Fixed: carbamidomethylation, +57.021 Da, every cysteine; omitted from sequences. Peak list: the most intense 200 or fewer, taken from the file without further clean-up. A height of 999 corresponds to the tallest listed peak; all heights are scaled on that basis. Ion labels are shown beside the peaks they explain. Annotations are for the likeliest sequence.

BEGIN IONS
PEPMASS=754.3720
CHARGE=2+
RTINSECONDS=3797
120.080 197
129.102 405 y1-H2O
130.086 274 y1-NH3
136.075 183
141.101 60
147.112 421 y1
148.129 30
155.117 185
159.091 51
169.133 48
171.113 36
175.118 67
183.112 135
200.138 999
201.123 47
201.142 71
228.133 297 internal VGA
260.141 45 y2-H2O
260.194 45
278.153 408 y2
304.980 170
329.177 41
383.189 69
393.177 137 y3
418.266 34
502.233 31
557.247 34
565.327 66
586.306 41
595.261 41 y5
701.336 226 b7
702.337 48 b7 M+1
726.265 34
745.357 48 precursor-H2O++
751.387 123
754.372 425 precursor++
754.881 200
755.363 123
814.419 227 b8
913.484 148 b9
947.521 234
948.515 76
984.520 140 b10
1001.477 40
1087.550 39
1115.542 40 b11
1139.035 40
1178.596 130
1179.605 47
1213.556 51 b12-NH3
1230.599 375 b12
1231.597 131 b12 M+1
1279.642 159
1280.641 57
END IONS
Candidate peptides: {"RGVGAMEIVAMDMK": "very strong, 99%"}
Mods: none
Formula: C62H110N18O19S3
Calculated monoisotopic mass: 1506.7357 Da
Precursor error: -4.1 ppm
Neutral mass: 1506.729 Da
Residues whose order the peaks leave open: R1-E7

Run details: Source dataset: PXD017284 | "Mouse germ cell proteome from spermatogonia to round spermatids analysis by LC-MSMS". Taxon: Mus musculus. Recorded for this sample: material: male germ cells; fraction: fraction 3. Protease for the digest: trypsin. The peptide ions were fragmented by HCD; the mass spectrometer was Q Exactive HF.